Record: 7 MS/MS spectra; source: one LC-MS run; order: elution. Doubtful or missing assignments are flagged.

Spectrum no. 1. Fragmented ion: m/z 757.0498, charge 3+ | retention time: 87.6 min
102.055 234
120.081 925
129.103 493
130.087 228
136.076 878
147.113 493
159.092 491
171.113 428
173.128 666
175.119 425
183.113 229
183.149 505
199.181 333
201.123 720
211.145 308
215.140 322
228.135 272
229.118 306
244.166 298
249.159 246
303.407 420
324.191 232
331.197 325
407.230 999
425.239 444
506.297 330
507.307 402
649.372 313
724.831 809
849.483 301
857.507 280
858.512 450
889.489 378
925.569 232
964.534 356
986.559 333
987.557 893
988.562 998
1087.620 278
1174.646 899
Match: EYC[+57.0215]TDVNVIPIDSIYTPIR isolated at M+1
Estimated confidence: uncertain
Peak annotations: 175.12 -> y1; 649.37 -> y5; 849.48 -> y7; 1174.65 -> y10; 102.06 -> a1; 136.08 -> immonium Y

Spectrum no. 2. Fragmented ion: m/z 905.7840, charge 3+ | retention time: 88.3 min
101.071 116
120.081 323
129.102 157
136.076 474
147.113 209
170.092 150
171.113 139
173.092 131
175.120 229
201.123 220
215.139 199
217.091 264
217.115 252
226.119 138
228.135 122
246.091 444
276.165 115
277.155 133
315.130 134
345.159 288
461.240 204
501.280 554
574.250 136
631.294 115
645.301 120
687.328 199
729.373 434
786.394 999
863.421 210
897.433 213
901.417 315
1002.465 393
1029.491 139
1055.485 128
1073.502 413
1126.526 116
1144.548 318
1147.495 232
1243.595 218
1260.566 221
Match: NMITGAAQMDGGILVVSAPDGPM[+15.9949]PQTK
Estimated confidence: outside chance
Peak annotations: 147.11 -> y1; 1144.55 -> y11; 1243.60 -> y12; 246.09 -> b2; 1147.50 -> b12; 1260.57 -> b13; 129.10 -> y1-H2O; 228.14 -> y4-H2O++; 1126.53 -> y11-H2O; 101.07 -> immonium Q

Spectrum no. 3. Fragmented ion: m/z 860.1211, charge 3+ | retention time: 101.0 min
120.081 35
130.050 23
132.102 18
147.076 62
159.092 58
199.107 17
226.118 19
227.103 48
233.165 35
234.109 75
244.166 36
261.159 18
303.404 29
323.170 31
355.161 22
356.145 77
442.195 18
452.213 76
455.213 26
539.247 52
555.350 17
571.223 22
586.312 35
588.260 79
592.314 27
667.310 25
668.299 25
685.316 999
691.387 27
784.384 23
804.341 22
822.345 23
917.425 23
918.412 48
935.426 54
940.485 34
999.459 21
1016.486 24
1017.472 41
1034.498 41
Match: TNDRPSIGNLAGANSLLNALPEEVI
Estimated confidence: uncertain
Peak annotations: 132.10 -> y1; 586.31 -> y5; 784.38 -> b7; 940.49 -> b19++

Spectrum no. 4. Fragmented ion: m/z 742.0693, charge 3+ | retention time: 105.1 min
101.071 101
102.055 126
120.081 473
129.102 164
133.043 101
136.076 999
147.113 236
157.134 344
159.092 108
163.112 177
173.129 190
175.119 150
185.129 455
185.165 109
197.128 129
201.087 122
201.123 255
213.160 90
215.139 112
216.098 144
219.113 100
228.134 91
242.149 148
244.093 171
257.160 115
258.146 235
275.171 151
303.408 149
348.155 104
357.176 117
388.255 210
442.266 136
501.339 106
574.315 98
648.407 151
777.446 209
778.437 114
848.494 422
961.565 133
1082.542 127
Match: ALISGITGQDGSYLAEFLLQK
Estimated confidence: secure
Peak annotations: 147.11 -> y1; 275.17 -> y2; 388.26 -> y3; 501.34 -> y4; 648.41 -> y5; 777.45 -> y6; 848.49 -> y7; 961.57 -> y8; 185.13 -> b2; 442.27 -> b5; 129.10 -> y1-H2O; 257.16 -> y2-H2O; 258.15 -> y2-NH3; 1082.54 -> b12-H2O; 157.13 -> a2; 173.13 -> internal IS-CO; 197.13 -> internal IT-H2O; 201.09 -> internal AE; 201.12 -> internal IS; 215.14 -> internal IT; 216.10 -> internal QD-CO; 242.15 -> internal LQ; 244.09 -> internal QD; 348.16 -> internal AEF; 101.07 -> immonium Q; 102.06 -> immonium E; 120.08 -> immonium F; 136.08 -> immonium Y

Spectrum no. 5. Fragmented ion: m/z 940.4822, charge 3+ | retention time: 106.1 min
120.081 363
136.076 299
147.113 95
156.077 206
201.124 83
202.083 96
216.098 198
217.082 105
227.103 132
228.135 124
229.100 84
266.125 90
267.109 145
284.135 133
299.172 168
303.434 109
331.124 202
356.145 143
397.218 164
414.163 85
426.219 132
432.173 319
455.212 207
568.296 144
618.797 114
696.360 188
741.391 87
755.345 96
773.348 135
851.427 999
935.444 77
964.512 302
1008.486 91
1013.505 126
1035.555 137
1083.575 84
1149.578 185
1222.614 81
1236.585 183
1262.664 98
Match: TNDTPMIGTLAGANSLLNALPEEVIQH
Estimated confidence: probable
Peak annotations: 156.08 -> y1; 284.14 -> y2; 397.22 -> y3; 851.43 -> y7; 426.22 -> y7++; 964.51 -> y8; 1035.56 -> y9; 1149.58 -> y10; 1262.66 -> y11; 216.10 -> b2; 331.12 -> b3; 432.17 -> b4; 773.35 -> b7; 266.13 -> y2-H2O; 267.11 -> y2-NH3; 414.16 -> b4-H2O; 755.35 -> b7-H2O; 201.12 -> internal SL; 202.08 -> internal NS; 217.08 -> internal DT; 227.10 -> internal PE; 228.14 -> internal LN; 229.10 -> internal PM; 299.17 -> internal LNA; 356.15 -> internal PEE; 455.21 -> internal PEEV; 568.30 -> internal PEEVI; 696.36 -> internal PEEVIQ

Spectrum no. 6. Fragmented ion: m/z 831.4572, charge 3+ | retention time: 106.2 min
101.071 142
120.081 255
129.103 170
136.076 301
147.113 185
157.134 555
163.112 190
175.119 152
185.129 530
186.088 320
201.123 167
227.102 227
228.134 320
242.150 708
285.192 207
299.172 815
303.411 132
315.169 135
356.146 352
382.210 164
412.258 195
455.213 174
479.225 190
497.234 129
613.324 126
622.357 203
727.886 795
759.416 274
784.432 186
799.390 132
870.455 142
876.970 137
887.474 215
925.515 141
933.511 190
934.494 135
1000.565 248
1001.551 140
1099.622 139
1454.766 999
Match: LAGANSLLNALPEEVIQHTFNLK
Estimated confidence: secure
Peak annotations: 147.11 -> y1; 622.36 -> y5; 759.42 -> y6; 887.47 -> y7; 1000.57 -> y8; 1099.62 -> y9; 1454.77 -> y12; 727.89 -> y12++; 784.43 -> y13++; 876.97 -> y15++; 933.51 -> y16++; 185.13 -> b2; 242.15 -> b3; 925.52 -> b10; 129.10 -> y1-H2O; 870.46 -> y7-NH3; 497.23 -> b6-NH3; 157.13 -> a2; 186.09 -> internal AN; 201.12 -> internal SL; 227.10 -> internal PE; 228.13 -> internal LN; 299.17 -> internal LNA; 315.17 -> internal NSL; 356.15 -> internal PEE; 412.26 -> internal LLNA; 455.21 -> internal PEEV; 101.07 -> immonium Q; 120.08 -> immonium F

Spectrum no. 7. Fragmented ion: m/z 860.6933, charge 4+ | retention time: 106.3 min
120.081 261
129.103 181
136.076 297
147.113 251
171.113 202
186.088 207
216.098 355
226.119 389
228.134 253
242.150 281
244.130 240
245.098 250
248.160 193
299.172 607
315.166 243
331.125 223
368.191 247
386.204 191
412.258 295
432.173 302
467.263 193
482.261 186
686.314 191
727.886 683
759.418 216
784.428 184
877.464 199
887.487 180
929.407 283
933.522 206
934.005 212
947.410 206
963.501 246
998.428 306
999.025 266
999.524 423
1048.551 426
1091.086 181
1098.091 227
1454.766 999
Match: TNDTPM[+15.9949]IGTLAGANSLLN[+0.9840]ALPEEVIQHTFNLK
Estimated confidence: favoured
Peak annotations: 147.11 -> y1; 759.42 -> y6; 1454.77 -> y12; 727.89 -> y12++; 784.43 -> y13++; 877.46 -> y15++; 934.01 -> y16++; 1091.09 -> y19++; 216.10 -> b2; 331.13 -> b3; 432.17 -> b4; 947.41 -> b9; 129.10 -> y1-H2O; 929.41 -> b9-H2O; 171.11 -> internal IG; 186.09 -> internal AN; 228.13 -> internal NL; 242.15 -> internal IQ; 245.10 -> internal PM[+15.9949]; 315.17 -> internal NSL; 386.20 -> internal ANSL; 120.08 -> immonium F

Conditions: The digest was prepared with trypsin. Fragment ions were generated by HCD.